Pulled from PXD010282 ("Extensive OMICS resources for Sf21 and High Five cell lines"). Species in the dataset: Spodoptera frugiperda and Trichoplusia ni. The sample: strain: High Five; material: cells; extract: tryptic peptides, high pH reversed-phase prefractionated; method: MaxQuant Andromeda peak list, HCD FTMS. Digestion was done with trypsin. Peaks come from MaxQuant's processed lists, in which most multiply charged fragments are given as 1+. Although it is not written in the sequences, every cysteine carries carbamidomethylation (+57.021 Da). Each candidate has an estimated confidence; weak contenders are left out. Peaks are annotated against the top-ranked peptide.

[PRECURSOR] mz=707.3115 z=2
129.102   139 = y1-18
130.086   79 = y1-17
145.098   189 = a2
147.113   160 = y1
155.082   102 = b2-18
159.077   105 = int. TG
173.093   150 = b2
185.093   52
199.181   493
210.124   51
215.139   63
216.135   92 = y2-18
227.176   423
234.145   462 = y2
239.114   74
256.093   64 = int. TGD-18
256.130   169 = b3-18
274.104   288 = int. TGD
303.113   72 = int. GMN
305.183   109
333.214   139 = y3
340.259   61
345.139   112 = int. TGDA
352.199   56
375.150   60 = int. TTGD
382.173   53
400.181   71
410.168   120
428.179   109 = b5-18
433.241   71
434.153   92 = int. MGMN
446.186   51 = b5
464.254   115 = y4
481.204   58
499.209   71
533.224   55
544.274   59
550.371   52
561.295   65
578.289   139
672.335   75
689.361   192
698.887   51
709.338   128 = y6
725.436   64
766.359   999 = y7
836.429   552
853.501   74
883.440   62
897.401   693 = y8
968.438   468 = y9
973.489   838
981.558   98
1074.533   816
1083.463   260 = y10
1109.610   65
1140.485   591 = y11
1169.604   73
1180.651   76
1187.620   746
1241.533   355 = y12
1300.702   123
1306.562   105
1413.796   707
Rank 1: ATTGDAMGMNMVSK
Certainty: 0.99
Modified residues: none; Elemental formula: C55H96N16O21S3; Theoretical neutral mass: 1412.6098 Da; Cleavages seen: 11 of 13; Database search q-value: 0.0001; Stretches of unproven order: A1-T2, M9-N10